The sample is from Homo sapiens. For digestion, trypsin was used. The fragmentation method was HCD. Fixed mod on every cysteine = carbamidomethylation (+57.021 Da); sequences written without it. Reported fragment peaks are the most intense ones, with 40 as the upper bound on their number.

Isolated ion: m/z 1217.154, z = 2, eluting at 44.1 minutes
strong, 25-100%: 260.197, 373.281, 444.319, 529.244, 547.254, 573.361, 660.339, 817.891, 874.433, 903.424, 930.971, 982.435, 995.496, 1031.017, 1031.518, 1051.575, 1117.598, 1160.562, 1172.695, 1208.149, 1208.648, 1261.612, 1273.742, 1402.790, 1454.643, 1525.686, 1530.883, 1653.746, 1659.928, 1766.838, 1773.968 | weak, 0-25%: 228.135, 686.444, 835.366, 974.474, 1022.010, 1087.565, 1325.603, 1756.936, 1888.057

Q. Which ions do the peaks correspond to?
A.
- int. LN, 228.135
- y2, 260.197
- y3, 373.281
- y4, 444.319
- b5-H2O, 529.244
- b5, 547.254
- y5, 573.361
- b6, 660.339
- y6, 686.444
- b14(2+), 817.891
- b15(2+), 874.433
- b8, 903.424
- b16(2+), 930.971
- b17(2+), 995.496
- b18-H2O(2+), 1022.010
- b18(2+), 1031.017
- b9, 1031.518
- y18(2+), 1051.575
- b19(2+), 1087.565
- b10, 1160.562
- y10, 1172.695
- precursor-H2O(2+), 1208.149
- precursor-NH3(2+), 1208.648
- b11, 1261.612
- y11, 1273.742
- y12, 1402.790
- y13, 1530.883
- y14, 1659.928
- y15-NH3, 1756.936
- y15, 1773.968

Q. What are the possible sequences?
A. LSMSQLNEKETPFELIEALLK, near certain, 99%

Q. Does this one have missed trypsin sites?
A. After K9; 1 in total.

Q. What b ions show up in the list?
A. b5, b6, b8, b9, b10, b11, b14, b15, b16, b17, b18 and b19.